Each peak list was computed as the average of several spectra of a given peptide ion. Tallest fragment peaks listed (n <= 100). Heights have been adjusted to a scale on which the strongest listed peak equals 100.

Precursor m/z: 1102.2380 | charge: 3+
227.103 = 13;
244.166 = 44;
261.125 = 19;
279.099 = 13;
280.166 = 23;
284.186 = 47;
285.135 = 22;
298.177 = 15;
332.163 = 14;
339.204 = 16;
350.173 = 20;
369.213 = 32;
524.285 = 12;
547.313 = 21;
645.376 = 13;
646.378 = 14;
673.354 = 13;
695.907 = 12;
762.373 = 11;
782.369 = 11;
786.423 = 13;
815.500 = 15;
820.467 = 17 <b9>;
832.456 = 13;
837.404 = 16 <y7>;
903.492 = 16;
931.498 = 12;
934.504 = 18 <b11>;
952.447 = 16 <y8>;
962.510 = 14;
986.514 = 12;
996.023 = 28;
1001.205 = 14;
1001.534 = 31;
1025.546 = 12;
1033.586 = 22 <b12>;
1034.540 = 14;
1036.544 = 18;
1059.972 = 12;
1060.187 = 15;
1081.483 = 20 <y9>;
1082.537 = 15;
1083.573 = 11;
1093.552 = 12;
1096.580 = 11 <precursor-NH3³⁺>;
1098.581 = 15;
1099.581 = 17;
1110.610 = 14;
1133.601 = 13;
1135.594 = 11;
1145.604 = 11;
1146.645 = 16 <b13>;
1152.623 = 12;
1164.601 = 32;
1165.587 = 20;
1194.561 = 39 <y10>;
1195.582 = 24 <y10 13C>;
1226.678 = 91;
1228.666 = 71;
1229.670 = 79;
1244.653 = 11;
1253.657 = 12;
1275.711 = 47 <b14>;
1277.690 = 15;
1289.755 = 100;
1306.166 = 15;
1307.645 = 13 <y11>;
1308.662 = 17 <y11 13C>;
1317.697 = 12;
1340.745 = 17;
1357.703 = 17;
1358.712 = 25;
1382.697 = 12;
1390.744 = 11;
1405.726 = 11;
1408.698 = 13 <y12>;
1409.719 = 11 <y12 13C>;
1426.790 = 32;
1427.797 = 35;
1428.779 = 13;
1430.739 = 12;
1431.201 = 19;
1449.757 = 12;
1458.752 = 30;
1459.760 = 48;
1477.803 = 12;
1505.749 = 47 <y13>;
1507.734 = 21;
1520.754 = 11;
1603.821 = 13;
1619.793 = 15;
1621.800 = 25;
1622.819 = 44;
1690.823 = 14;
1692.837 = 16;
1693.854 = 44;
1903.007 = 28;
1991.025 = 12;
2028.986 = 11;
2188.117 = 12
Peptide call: VHLSGGVGIGGVLEPLQAN[+0.9840]PTIIEDNC[+57.0215]FIGAR (80%) / VHLSGGVGIGGVLEPLQ[+0.9840]ANPTIIEDNC[+57.0215]FIGAR (10%)
Protein: 2,3,4,5-tetrahydropyridine-2,6-dicarboxylate N-succinyltransferase (dapD, P0A9D8)
Organism: Escherichia coli

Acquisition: The origin of the sample is Escherichia coli. Fragmented using HCD.